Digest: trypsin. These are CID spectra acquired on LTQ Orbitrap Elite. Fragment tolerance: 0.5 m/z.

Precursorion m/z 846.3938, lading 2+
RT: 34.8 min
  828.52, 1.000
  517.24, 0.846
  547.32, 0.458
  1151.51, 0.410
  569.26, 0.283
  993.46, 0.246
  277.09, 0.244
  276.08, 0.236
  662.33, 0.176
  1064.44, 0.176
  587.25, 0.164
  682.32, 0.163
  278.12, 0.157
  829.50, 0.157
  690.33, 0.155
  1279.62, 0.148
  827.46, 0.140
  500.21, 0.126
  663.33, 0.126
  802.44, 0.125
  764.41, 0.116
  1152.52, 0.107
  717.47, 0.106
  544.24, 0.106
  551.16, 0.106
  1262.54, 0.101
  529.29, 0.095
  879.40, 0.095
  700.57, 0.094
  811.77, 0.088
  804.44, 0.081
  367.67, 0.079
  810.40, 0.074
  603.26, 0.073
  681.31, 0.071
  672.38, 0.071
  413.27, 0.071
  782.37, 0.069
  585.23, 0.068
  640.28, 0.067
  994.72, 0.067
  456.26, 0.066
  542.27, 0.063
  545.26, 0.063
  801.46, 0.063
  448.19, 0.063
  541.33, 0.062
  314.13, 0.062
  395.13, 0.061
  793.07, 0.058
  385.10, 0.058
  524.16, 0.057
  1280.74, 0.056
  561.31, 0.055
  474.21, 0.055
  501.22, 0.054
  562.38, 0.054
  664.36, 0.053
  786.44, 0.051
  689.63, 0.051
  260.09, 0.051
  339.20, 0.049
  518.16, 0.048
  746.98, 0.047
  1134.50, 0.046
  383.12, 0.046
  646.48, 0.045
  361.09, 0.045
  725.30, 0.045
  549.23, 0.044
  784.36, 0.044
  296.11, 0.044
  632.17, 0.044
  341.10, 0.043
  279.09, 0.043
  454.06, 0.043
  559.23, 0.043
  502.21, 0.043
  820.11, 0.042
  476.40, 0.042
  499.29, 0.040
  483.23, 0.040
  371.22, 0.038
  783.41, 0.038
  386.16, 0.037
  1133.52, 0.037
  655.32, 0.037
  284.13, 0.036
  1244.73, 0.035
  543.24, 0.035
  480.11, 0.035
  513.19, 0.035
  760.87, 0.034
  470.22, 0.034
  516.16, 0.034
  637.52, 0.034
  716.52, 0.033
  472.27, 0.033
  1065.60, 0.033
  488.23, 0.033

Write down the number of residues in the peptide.
16 residues in total.

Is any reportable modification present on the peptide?
No reportable modification.

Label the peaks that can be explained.
y11 (1151.51), y9 (993.46), y10 (1064.44), b7-NH3 (682.32), y12 (1279.62), y6 (663.33), y7 (764.41), y11 M+1 (1152.52), y12-NH3 (1262.54), y8 (879.40), b4 (413.27), y4 (448.19), b5 (541.33), b3 (314.13), y12 M+1 (1280.74), y6 M+1 (664.36), y11-NH3 (1134.50), y5 (549.23), b3-H2O (296.11), y11-H2O (1133.52), b12 (1244.73), y10 M+1 (1065.60)

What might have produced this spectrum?
ELAVQSANDTNTSADR - 99%

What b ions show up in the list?
b3, b4, b5 and b12.